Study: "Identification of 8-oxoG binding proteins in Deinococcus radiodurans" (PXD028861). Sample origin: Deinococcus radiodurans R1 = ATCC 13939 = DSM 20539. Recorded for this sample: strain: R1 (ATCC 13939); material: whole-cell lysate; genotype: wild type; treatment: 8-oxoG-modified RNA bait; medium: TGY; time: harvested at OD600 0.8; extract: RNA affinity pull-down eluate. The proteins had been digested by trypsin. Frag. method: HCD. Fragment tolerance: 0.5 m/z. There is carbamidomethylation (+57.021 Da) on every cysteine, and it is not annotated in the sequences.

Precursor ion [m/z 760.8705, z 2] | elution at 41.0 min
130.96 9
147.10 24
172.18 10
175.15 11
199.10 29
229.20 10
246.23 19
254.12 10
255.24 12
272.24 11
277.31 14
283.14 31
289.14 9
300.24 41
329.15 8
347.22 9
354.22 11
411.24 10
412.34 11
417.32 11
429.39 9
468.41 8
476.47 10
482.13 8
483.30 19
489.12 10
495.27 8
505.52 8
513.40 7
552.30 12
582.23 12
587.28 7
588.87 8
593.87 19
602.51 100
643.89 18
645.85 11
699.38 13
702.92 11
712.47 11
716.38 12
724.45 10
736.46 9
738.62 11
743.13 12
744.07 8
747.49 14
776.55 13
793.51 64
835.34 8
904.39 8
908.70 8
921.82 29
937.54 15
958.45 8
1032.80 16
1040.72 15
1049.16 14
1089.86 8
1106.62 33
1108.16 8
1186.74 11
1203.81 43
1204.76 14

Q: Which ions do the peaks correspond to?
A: 147.10 is y1 +K | 246.23 is y2 +V | 347.22 is y3 +T | 736.46 is y6 +QNF | 793.51 is y7 +G | 1106.62 is y10 +GQQ | 1203.81 is y11 +P | 602.51 is y11++ | 229.20 is y2-NH3 | 329.15 is y3-H2O | 776.55 is y7-NH3 | 904.39 is y8-NH3 | 199.10 is b2-H2O | 300.24 is b3-H2O | 582.23 is b6-H2O | 1204.76 is y11 isotope

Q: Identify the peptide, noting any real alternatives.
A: DTTPGQQGQNFTVK
ID confidence: near certain, 99%
Close rivals: none

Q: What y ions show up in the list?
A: y1, y2, y3, y6, y7, y10 and y11.

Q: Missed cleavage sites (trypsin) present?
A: No missed sites.

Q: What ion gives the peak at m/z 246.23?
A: m/z 246.23 is y2: the last 2 residues (VK), charge 1+.